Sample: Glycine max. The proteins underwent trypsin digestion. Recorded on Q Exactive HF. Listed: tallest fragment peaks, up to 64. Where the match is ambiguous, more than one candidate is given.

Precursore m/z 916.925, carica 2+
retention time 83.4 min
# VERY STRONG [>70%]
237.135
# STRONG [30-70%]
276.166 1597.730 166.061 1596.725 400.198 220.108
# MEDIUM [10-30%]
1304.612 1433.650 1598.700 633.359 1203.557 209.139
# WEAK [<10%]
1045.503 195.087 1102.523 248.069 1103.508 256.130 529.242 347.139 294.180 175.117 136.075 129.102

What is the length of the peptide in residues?
A total of 15 residues.

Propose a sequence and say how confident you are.
1) VHYETTGPEIWEDTR	high

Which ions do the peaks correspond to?
y1	175.117
y2	276.166
y8	1045.503
y9	1102.523
y10	1203.557
y11	1304.612
y12	1433.650
y13	1596.725
b2	237.135
b3	400.198
b4	529.242
a2	209.139
internal-TGP	256.130
Y immonium	136.075
y13 isotope	1597.730